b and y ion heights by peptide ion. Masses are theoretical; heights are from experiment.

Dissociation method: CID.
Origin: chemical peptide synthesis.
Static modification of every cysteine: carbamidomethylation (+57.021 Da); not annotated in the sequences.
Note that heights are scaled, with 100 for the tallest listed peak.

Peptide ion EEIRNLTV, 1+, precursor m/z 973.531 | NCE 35
372.177 1 b(3)
446.261 1 y(4)
528.278 6 b(4)
602.362 2 y(5)
642.321 3 b(5)
715.446 100 y(6)
755.405 3 b(6)
844.489 13 y(7)
856.452 11 b(7)

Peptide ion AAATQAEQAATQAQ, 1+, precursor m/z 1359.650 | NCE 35
447.220 1 y(4)
514.262 1 b(6)
518.257 1 y(5)
589.294 1 y(6)
643.305 3 b(7)
717.353 5 y(7)
771.363 12 b(8)
842.400 37 b(9)
846.395 2 y(8)
913.437 39 b(10)
917.432 3 y(9)
1014.485 35 b(11)
1045.491 2 y(10)
1142.544 70 b(12)
1146.539 1 y(11)
1213.581 100 b(13)
1217.576 2 y(12)
1288.613 1 y(13)

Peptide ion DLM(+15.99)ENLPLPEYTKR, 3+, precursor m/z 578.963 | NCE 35
175.119 1 y(1)
229.118 7 b(2)
284.166 1 y(4)^2
303.214 1 y(2)
348.687 1 y(5)^2
376.154 10 b(3)
397.214 20 y(6)^2
404.262 1 y(3)
453.756 2 y(7)^2
505.196 6 b(4)
558.824 30 y(9)^2
567.325 13 y(4)
615.846 29 y(10)^2
619.239 4 b(5)
680.367 88 y(11)^2
696.367 2 y(5)
732.323 10 b(6)
753.885 100 y(12)^2
780.884 1 b(13)^2
793.420 12 y(6)
810.427 1 y(13)^2
829.376 1 b(7)
906.504 1 y(7)
942.460 2 b(8)
1003.557 4 y(8)
1039.513 1 b(9)
1116.641 1 y(9)
1168.555 1 b(10)
1230.684 1 y(10)
1432.667 1 b(12)

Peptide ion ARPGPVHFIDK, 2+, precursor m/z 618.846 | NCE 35
228.146 12 b(2)
240.140 1 b(5)^2
262.140 16 y(2)
325.198 1 b(3)
330.179 1 y(5)^2
358.204 30 b(7)^2
375.224 10 y(3)
382.220 3 b(4)
428.240 5 y(7)^2
431.738 58 b(8)^2
479.272 2 b(5)
488.280 24 b(9)^2
505.277 12 y(9)^2
522.292 19 y(4)
545.793 100 b(10)^2
578.341 22 b(6)
583.327 3 y(10)^2
659.351 10 y(5)
715.400 29 b(7)
758.420 1 y(6)
855.472 2 y(7)
862.468 26 b(8)
912.494 1 y(8)
975.552 37 b(9)
1009.547 39 y(9)
1090.579 28 b(10)

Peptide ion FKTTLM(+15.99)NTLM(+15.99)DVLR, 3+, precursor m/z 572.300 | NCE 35
175.119 3 y(1)
189.113 1 b(3)^2
194.139 1 y(3)^2
239.637 1 b(4)^2
251.653 1 y(4)^2
276.171 13 b(2)
288.203 8 y(2)
296.179 1 b(5)^2
325.171 7 y(5)^2
369.696 6 b(6)^2
377.218 2 b(3)
381.713 7 y(6)^2
387.271 6 y(3)
426.718 3 b(7)^2
432.236 4 y(7)^2
477.242 22 b(8)^2
478.266 6 b(4)
489.258 9 y(8)^2
502.298 37 y(4)
533.784 21 b(9)^2
562.776 34 y(9)^2
591.350 11 b(5)
607.301 7 b(10)^2
619.318 6 y(10)^2
649.334 100 y(5)
664.815 12 b(11)^2
669.841 4 y(11)^2
714.349 4 b(12)^2
720.365 14 y(12)^2
738.385 13 b(6)
762.418 32 y(6)
770.891 5 b(13)^2
784.413 3 y(13)^2
852.428 7 b(7)
863.466 5 y(7)
953.476 5 b(8)
977.508 7 y(8)
1066.560 4 b(9)
1213.596 1 b(10)
1338.676 1 y(11)

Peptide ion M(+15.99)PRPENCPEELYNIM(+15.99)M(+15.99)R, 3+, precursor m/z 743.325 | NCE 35
235.099 1 y(3)^2
245.095 1 b(2)
314.150 1 b(5)^2
322.154 5 y(2)
348.662 2 y(5)^2
371.171 3 b(6)^2
401.197 2 b(3)
430.194 9 y(6)^2
451.186 8 b(7)^2
469.190 30 y(3)
486.736 7 y(7)^2
498.249 4 b(4)
499.713 2 b(8)^2
551.257 6 y(8)^2
564.234 14 b(9)^2
582.274 19 y(4)
627.292 5 b(5)
628.755 39 b(10)^2
664.305 23 y(10)^2
685.297 100 b(11)^2
696.317 59 y(5)
766.829 53 b(12)^2
801.341 4 y(12)^2
823.851 31 b(13)^2
859.380 63 y(6)
865.863 1 y(13)^2
880.393 46 b(14)^2
901.365 23 b(7)
914.389 3 y(14)^2
953.910 13 b(15)^2
972.464 16 y(7)
992.440 1 y(15)^2
998.418 2 b(8)
1027.428 8 b(16)^2
1101.507 8 y(8)
1127.461 4 b(9)
1230.549 2 y(9)
1256.503 5 b(10)
1327.602 3 y(10)
1369.588 5 b(11)
1532.651 1 b(12)
1646.694 1 b(13)

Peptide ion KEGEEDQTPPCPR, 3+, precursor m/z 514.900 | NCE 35
158.087 1 b(3)^2
175.119 1 y(1)
258.145 1 b(2)
265.131 2 y(4)^2
272.172 4 y(2)
287.129 1 b(5)^2
313.658 100 y(5)^2
315.166 4 b(3)
344.643 1 b(6)^2
364.181 6 y(6)^2
408.672 7 b(7)^2
428.211 6 y(7)^2
432.202 3 y(3)
444.209 2 b(4)
459.196 34 b(8)^2
485.724 7 y(8)^2
507.722 1 b(9)^2
529.255 22 y(4)
550.245 1 y(9)^2
556.249 1 b(10)^2
573.251 2 b(5)
614.767 1 y(10)^2
626.308 60 y(5)
636.264 2 b(11)^2
643.278 1 y(11)^2
684.790 1 b(12)^2
688.278 5 b(6)
707.799 1 y(12)^2
727.356 5 y(6)
816.337 7 b(7)
855.414 1 y(7)
917.385 29 b(8)
970.441 1 y(8)
1014.437 1 b(9)
1271.521 1 b(11)

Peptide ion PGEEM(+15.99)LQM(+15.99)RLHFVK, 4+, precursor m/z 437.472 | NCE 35
123.594 1 y(2)^2
147.113 7 y(1)
155.081 3 b(2)
197.128 4 y(3)^2
215.136 2 y(5)^3
246.181 7 y(2)
265.658 3 y(4)^2
267.169 2 y(6)^3
284.124 9 b(3)
316.181 5 y(7)^3
322.200 3 y(5)^2
358.867 14 y(8)^3
393.250 37 y(3)
396.562 19 y(9)^3
400.250 18 y(6)^2
413.167 41 b(4)
445.574 5 y(10)^3
452.213 17 b(11)^3
473.768 68 y(7)^2
488.588 6 y(11)^3
501.236 21 b(12)^3
530.309 27 y(4)
531.602 10 y(12)^3
534.259 23 b(13)^3
537.797 100 y(8)^2
550.609 76 y(13)^3
552.744 4 b(9)^2
560.202 55 b(5)
594.340 54 y(9)^2
609.286 5 b(10)^2
643.393 2 y(5)
667.857 4 y(10)^2
673.286 10 b(6)
677.816 11 b(11)^2
732.379 22 y(11)^2
751.350 6 b(12)^2
799.494 1 y(6)
801.345 2 b(7)
946.529 1 y(7)
1074.588 1 y(8)